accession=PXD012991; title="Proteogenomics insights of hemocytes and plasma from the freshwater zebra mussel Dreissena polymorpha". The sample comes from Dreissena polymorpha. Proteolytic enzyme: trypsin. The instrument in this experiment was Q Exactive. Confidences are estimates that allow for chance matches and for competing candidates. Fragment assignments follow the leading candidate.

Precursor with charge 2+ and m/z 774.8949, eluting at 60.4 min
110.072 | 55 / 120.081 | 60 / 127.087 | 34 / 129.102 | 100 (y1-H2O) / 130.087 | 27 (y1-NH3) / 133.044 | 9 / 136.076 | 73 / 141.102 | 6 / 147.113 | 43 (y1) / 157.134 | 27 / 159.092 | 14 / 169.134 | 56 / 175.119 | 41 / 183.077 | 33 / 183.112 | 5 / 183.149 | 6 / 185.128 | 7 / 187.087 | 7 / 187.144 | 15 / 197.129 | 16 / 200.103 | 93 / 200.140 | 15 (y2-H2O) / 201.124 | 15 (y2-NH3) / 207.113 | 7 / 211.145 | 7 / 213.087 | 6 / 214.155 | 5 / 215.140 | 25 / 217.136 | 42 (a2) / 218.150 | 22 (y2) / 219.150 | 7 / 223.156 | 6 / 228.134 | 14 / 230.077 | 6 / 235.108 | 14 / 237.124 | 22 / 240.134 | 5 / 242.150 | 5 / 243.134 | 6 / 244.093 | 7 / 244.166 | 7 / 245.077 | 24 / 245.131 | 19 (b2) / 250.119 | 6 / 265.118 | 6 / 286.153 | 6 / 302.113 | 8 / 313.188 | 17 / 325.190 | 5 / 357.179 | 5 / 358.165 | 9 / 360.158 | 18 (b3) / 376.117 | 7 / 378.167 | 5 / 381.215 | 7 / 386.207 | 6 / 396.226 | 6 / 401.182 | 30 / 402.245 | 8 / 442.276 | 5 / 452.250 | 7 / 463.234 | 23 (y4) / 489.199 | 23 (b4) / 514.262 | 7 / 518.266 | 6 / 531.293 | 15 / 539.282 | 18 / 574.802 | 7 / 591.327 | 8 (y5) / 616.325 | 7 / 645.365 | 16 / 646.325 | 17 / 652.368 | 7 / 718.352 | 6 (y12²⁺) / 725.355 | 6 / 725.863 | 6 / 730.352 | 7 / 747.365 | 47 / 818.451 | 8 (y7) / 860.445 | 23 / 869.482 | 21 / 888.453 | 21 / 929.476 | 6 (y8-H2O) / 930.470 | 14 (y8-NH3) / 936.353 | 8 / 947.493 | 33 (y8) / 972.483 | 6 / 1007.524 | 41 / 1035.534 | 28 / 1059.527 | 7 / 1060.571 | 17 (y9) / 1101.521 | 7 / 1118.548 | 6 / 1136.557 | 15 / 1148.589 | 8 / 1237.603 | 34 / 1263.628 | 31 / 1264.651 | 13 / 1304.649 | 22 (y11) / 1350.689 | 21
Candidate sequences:
* LMDEIENLKNMAK [0.99]
Mods: none
Calculated mass: 1547.7688 Da
Mass error: +4.2 ppm
Protein match: Endoplasmic reticulum transmembrane protein (DPMN_005092, A0A9D4MSU0)
Location: 150-162
Species: Dreissena polymorpha
Residues whose order the peaks leave open: N7-L8, N10-M11